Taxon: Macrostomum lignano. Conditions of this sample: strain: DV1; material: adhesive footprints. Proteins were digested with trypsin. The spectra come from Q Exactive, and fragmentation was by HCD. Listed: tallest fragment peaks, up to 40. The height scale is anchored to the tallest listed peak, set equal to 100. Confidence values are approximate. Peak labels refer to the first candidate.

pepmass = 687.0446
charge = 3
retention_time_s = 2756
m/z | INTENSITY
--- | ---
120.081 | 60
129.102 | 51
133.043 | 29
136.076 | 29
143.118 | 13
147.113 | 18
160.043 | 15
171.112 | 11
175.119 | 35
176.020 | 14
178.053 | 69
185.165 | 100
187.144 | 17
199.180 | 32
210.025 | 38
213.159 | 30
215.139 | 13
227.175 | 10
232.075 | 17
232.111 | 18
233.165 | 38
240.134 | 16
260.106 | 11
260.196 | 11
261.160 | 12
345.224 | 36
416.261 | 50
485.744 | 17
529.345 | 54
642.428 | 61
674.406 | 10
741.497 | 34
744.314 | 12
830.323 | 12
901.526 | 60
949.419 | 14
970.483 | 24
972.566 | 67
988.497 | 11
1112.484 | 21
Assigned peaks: 175.119: y1 +R, 345.224: y3 +GL, 416.261: y4 +A, 529.345: y5 +L, 642.428: y6 +L, 741.497: y7 +V, 901.526: y8 +C(cam), 972.566: y9 +A, 227.175: b2 +LL, 988.497: b10, 970.483: b10-18, 485.744: b10-18(2+), 199.180: a2, 143.118: int(VA-28), 171.112: int(VA), 185.165: int(VL-28), 213.159: int(VL), 232.075: int(AC(cam)), 232.111: int(C(cam)V-28), 260.106: int(C(cam)V), 133.043: imm(C(cam))
Suggested sequence: LLKDDSSAGTVAC(cam)VLLAGLR, almost certain, 99%
Mods: carbamidomethylation on C13 | Molecular formula: C88H155N25O29S | Monoisotopic mass: 2058.1143 Da | Precursor error: -1.1 ppm | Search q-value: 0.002